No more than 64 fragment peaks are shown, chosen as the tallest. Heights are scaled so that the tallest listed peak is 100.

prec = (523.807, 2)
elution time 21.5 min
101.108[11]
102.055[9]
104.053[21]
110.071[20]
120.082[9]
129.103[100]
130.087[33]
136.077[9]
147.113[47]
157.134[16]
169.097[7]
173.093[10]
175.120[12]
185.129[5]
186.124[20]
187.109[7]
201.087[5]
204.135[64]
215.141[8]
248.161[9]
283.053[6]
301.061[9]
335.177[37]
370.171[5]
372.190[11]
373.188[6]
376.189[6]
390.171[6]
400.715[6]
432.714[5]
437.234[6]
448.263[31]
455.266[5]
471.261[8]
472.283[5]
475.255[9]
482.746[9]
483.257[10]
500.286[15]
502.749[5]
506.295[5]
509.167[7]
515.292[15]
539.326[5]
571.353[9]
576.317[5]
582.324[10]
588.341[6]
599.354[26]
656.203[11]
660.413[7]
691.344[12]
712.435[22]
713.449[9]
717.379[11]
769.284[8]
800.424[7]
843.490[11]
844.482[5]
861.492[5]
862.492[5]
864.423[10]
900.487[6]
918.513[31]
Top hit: KGSNLVLMGK
Assignment confidence: 99%
Elemental formula: C45H83N13O13S; Calculated monoisotopic mass: 1045.5954 Da; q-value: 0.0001
Annotation: 129.103: y1-H2O+, 204.135: y2+, 147.113: y1+, 335.177: y3+, 130.087: y1-NH3+, 448.263: y4+, 918.513: y9+, 599.354: b6+, 712.435: b7+, 104.053: immonium M, 186.124: b2+, 515.292: parent-NH3++, 500.286: b5+, 372.190: internal-GSNL, 843.490: b8+, 101.108: a1+, 483.257: b5-NH3+, 582.324: b6-NH3+, 169.097: b2-NH3+, 660.413: y6+, 187.109: y2-NH3+, 900.487: b9+, 862.492: y8+ isotope, 370.171: b4-NH3+, 861.492: y8+
Probably mixed in: ALM[+15.9949]EIVNDK [z=2] - 185.129: b2+, 475.255: y4+, 588.341: y5+, 717.379: y6+, 864.423: y7+

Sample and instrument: The sample derives from Saccharomyces cerevisiae. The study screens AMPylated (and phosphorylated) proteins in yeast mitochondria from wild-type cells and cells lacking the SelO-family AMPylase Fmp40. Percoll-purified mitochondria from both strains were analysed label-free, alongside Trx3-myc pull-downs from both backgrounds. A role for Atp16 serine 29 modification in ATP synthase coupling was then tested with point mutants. Conditions of this sample: material: mitochondria; genotype: fmp40 deletion; method: Orbitrap Exploris 480, DDA positive mode. Enzyme: trypsin. The fragmentation method was HCD.